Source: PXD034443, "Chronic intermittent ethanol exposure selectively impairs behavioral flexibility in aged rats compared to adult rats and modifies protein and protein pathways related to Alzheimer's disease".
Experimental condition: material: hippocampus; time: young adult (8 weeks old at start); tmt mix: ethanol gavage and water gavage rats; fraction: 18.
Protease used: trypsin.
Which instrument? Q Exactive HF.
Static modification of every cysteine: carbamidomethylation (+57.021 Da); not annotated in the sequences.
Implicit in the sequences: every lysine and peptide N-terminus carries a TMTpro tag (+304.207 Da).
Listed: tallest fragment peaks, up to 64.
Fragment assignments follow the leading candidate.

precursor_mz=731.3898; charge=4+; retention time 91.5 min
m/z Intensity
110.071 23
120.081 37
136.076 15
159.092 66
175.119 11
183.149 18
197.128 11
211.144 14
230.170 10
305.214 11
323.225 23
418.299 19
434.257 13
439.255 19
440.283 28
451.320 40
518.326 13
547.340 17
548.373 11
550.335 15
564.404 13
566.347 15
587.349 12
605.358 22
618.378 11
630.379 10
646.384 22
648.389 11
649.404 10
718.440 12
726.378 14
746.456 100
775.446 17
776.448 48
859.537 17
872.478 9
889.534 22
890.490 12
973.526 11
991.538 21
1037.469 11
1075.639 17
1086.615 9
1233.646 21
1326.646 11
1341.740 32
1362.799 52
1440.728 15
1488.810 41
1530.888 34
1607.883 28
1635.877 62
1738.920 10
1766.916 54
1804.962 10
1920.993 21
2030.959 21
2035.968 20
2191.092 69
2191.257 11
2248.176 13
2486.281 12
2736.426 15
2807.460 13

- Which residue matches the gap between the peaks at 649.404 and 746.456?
  Gap: 97.052 | Match: proline (P) | Residue mass: 97.053

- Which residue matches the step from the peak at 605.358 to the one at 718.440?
  A residue mass of 113.084, that of leucine or isoleucine (L/I), matches the observed gap of 113.082.

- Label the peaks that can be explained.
  y6 746.46, b4 605.36, y11 1233.65, b8 991.54, y7 859.54, y4 550.34, immonium Y 136.08, b3 518.33, b7 890.49, b4-H2O 587.35, b5 718.44, b22 2486.28, b8-H2O 973.53, intact tag 305.21, y1 175.12, y5 649.40, b7-H2O 872.48, b9-H2O 1086.62

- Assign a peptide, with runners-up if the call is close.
  AAASLGDTLSEQQLGDSDIPVIVYR - very high, 99%

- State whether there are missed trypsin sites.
  It has none.

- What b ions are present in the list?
  b3, b4, b5, b7, b8 and b22.

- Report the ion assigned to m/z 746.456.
  The peak at m/z 746.456 is the ion y6, which here means the last 6 residues (PVIVYR), charge 1+.

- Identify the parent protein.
  Arf-GAP with Rho-GAP domain, ANK repeat and PH domain-containing protein 1 (Arap1, A0A8I6AQA1), residues 956 to 980; number of other genes with the same peptide: 1.